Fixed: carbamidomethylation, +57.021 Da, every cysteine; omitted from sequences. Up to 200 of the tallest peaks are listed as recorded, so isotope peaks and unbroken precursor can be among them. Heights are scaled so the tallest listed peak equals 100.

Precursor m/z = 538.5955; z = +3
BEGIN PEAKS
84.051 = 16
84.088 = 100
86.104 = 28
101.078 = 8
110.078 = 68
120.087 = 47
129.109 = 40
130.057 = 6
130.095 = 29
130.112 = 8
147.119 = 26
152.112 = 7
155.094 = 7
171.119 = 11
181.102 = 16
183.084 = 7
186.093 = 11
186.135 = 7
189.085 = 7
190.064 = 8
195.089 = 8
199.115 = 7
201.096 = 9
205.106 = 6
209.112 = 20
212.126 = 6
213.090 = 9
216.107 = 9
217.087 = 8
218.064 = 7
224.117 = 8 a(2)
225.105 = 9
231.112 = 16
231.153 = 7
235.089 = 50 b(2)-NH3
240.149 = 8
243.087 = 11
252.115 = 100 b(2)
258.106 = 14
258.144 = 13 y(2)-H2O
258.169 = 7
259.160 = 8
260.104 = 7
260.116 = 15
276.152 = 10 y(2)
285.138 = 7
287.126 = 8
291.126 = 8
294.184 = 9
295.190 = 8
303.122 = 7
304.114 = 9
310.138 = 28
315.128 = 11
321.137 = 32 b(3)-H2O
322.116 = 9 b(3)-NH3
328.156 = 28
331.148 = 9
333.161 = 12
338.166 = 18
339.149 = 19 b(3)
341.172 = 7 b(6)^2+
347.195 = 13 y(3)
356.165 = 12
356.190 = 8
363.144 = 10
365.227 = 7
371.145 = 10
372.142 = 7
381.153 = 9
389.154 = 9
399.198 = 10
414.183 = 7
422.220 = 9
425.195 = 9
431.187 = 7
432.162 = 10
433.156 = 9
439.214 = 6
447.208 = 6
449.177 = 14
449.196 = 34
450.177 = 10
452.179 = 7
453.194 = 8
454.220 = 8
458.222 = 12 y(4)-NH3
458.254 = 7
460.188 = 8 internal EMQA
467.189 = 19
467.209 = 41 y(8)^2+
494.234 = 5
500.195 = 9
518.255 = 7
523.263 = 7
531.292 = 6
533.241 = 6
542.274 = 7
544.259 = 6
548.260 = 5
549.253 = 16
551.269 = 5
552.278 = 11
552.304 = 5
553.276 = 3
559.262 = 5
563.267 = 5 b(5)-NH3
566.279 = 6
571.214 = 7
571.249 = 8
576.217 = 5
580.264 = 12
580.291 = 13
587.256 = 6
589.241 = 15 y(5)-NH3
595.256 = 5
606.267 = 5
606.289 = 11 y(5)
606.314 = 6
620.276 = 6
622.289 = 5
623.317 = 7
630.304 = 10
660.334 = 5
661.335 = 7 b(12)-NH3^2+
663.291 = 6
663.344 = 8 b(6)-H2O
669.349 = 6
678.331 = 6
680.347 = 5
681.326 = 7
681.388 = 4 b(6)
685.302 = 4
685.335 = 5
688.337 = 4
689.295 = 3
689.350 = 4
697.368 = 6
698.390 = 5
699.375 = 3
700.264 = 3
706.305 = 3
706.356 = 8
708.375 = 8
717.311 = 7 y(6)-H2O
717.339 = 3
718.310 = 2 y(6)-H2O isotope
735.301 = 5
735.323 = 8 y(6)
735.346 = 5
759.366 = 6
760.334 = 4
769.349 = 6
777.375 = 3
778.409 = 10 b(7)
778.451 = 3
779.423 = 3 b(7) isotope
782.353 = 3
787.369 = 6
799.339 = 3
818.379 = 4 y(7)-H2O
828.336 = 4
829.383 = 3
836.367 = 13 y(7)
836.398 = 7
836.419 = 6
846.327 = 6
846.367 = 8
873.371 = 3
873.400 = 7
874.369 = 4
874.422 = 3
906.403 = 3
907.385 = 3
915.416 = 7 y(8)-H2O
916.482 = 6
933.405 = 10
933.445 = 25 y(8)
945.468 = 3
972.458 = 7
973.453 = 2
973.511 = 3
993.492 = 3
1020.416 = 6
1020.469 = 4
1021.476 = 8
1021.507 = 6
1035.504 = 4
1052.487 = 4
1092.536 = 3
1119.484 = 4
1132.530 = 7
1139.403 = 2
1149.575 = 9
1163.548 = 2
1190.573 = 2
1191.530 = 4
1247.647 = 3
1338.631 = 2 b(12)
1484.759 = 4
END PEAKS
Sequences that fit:
* NHSKLTPTEMQAEK (0.90)
Modified residues: none
Chemical formula: C67H112N20O24S
Monoisotopic mass: 1612.7879 Da
Precursor mass error: -14.4 ppm
Intensity explained: 22%
Backbone bonds with an ion: 8 of 13
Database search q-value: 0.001
Observed mass: 1612.765 Da
Order not shown by the fragments: N1-H2, K4-T6, M10-Q11, E13-K14

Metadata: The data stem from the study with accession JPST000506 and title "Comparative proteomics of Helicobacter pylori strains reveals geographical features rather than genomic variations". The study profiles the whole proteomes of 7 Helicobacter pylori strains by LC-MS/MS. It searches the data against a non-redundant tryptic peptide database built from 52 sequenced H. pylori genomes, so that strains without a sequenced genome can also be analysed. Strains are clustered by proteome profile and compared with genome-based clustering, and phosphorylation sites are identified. Proteins were cut into peptides with trypsin.